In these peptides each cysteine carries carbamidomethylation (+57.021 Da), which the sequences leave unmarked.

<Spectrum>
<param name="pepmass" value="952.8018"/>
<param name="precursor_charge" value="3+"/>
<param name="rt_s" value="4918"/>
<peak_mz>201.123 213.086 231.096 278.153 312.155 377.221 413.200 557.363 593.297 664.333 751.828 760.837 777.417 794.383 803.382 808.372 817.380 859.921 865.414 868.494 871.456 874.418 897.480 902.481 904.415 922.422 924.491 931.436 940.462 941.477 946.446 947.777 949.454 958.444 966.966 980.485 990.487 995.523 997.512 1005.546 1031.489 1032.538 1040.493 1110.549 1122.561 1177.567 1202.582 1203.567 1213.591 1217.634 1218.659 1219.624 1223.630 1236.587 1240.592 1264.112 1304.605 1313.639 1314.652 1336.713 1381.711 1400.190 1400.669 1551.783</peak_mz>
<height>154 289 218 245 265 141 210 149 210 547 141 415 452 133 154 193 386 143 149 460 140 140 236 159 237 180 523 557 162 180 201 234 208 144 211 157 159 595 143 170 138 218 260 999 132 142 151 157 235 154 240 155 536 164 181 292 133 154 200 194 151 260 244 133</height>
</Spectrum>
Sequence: ETVTSEERKEESDLLDAFIATDVMK (confidence 99%)
Elemental formula: C121H198N30O47S
Intensity explained: 58%
Protein: EndoU domain-containing protein (100123127, A0A7M7TAS4)
Protein's organism: Nasonia vitripennis
Residues the ladder does not order: E1-T2, S5-D13, T21-D22, M24-K25
Identified fragments: int TV (201.123); b2-H2O (213.086); b2 (231.096); y2 (278.153); b3-H2O (312.155); y3 (377.221); b4-H2O (413.200); y5 (593.297); y6 (664.333); b13-H2O²⁺ (751.828); b13²⁺ (760.837); y7 (777.417); b14-H2O²⁺ (808.372); b14²⁺ (817.380); b15-NH3²⁺ (865.414); b16-H2O²⁺ (922.422); y8 (924.491); b16²⁺ (931.436); b17-NH3²⁺ (958.444); y9 (995.523); b18-H2O²⁺ (1031.489); b18²⁺ (1040.493); y10 (1110.549); y21²⁺ (1213.591); y11 (1223.630); b22²⁺ (1240.592); y22²⁺ (1264.112); y23²⁺ (1313.639); y12 (1336.713)

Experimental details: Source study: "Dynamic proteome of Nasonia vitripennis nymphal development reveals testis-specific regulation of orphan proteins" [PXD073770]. The sample comes from Nasonia vitripennis. Proteins were subjected to digestion with trypsin. Instrument of acquisition: Q Exactive HF.